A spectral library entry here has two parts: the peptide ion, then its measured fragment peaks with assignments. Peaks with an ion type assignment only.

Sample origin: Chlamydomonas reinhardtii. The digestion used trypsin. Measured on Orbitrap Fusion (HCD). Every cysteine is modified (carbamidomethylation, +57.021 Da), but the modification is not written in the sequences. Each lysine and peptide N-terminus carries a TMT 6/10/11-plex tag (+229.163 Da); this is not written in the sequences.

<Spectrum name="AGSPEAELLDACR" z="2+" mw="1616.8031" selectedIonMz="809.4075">
<mz_array>175.119 230.170 273.212 301.207 318.120 358.226 406.186 417.266 445.260 671.356 742.388 747.375 800.406 871.436 947.450 984.517 1097.592 1173.556 1212.628 1260.568 1317.611</mz_array>
<intensity_array>23 69 17 23 17 18 100 23 53 26 16 18 29 54 21 29 15 68 74 14 37</intensity_array>
<ion>"y1" "tag ion" "a1" "b1" "y2-NH3" "b2" "y3" "a3" "b3" "b5" "b6" "y6" "parent-H2O++" "b7" "y8" "b8" "b9" "y10" "b10" "y11" "y12"</ion>
</Spectrum>
ID confidence: 99%

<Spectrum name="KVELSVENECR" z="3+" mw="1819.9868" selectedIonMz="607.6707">
<mz_array>133.043 158.093 175.119 230.171 294.218 318.123 335.150 343.752 408.274 464.816 499.326 508.332 548.862 557.867 578.236 601.669 602.001 622.388 679.411 707.279 743.932 806.347 893.380 1006.466 1135.508 1234.577</mz_array>
<intensity_array>11 12 33 23 23 18 91 18 91 35 12 63 11 43 35 33 46 83 65 29 100 19 52 37 19 17</intensity_array>
<ion>"imm(C(cam))" "y1-NH3" "y1" "tag ion" "b1++" "y2-NH3" "y2" "b2++" "b3++" "b4++" "b5-H2O++" "b5++" "b6-H2O++" "b6++" "y4" "parent-H2O+++" "parent-NH3+++" "b7++" "b8++" "y5" "b9++" "y6" "y7" "y8" "y9" "y10"</ion>
</Spectrum>
ID confidence: 99%